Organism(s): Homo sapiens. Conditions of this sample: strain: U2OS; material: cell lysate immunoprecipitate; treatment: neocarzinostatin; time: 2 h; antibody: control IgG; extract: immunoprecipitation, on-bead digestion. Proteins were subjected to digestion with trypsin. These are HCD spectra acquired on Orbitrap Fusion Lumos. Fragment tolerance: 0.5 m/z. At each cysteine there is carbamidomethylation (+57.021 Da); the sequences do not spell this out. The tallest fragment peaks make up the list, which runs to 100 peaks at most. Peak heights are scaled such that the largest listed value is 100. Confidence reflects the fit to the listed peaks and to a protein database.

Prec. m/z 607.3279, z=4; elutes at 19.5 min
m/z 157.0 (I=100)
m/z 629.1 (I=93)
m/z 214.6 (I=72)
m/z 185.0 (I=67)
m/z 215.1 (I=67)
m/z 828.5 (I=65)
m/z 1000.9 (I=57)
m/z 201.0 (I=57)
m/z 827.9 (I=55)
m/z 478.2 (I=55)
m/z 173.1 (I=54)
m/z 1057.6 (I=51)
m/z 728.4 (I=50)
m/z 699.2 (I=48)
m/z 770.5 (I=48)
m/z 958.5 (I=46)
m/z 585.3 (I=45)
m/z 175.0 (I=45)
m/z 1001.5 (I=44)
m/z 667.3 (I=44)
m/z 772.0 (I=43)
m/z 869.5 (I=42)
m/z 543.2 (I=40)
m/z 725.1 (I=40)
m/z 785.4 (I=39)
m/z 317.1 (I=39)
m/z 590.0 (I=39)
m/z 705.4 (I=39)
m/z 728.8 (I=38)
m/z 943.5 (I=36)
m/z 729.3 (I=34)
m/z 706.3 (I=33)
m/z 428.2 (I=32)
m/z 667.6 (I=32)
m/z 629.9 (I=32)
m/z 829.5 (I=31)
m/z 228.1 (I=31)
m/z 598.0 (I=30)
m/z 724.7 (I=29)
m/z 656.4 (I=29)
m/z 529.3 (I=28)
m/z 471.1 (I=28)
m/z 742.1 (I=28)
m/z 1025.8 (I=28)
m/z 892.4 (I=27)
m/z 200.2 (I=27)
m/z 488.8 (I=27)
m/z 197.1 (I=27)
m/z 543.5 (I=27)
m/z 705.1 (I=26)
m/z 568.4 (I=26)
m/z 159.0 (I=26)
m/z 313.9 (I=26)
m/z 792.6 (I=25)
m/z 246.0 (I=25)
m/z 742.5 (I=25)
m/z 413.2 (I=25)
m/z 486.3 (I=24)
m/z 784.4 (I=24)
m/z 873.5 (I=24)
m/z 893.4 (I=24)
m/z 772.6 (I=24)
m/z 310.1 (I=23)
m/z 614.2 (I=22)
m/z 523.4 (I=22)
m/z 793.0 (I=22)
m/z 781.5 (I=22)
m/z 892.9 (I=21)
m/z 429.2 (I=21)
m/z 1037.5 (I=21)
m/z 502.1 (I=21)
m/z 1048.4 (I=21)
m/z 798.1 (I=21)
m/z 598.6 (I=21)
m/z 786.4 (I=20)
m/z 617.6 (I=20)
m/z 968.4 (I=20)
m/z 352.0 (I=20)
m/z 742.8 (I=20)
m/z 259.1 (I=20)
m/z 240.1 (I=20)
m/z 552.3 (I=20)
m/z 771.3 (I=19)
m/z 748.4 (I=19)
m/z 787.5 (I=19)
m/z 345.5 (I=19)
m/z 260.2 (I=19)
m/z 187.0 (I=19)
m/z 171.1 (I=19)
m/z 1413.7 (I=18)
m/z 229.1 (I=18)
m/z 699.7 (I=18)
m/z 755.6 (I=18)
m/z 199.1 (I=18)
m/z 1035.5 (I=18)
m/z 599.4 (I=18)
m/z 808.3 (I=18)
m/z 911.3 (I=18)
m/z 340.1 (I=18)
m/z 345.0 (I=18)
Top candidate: IAELDTEAKNEKESLVIDRPR [secure]
Modifications: none | Molecular formula: C103H176N30O37 | Mass error: +0.5 ppm | Share of listed intensity explained: 21% | Neutral mass: 2425.282 Da | Order taken from the database: I1-A2, D5-T6, N10-L15, I17-D18, R19-P20
Fragment annotation:
y1: 175.0
y3: 428.2
y5: 656.4
y6: 755.6
y12²⁺: 728.4
y13²⁺: 792.6
y14²⁺: 827.9
y15²⁺: 892.4
y17²⁺: 1000.9
y17³⁺: 667.6
y18³⁺: 705.1
b2: 185.0
b3: 313.9
a2 or y1-H2O: 157.0
y4 or b10²⁺: 543.2
y20³⁺ or b7: 772.0